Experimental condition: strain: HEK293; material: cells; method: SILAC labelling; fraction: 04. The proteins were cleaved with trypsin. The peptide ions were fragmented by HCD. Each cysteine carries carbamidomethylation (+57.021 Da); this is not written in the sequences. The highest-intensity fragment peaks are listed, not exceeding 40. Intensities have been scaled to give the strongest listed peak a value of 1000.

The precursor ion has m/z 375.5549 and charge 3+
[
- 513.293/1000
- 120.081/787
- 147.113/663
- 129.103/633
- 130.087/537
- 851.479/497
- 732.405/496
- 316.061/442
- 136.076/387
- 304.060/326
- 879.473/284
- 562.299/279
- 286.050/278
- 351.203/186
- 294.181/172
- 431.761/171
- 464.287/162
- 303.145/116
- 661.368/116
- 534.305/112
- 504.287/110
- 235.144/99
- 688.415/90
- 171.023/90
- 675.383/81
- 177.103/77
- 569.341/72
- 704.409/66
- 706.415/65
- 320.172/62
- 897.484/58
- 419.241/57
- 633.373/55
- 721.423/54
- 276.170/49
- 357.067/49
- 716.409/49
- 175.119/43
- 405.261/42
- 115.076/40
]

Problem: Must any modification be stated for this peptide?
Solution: No, there is none to report.

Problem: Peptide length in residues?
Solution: The peptide has 9 residues.

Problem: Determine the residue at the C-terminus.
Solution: It is lysine (K).

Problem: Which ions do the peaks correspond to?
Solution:
- y1, 147.113
- y2, 294.181
- y3, 351.203
- y4, 464.287
- y6, 706.415
- y7++, 431.761
- y8++, 513.293
- b3, 419.241
- b5, 661.368
- y1-H2O, 129.103
- y1-NH3, 130.087
- y2-H2O, 276.170
- y8-H2O++, 504.287
- a2, 235.144
- a5, 633.373
- YR internal, 320.172
- YRLE internal, 562.299
- immonium F, 120.081
- immonium Y, 136.076

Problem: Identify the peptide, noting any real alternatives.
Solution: VYRLELGFK - 99%

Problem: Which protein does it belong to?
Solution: Transcription termination factor 3, mitochondrial (MTERF3, Q96E29), residues 300 to 308.

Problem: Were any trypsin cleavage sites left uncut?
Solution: Cleavage did not occur after R3; the total is 1.

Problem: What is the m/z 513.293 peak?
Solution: m/z 513.293 is assigned as y8++, that is, the last 8 residues (YRLELGFK), charge 2+.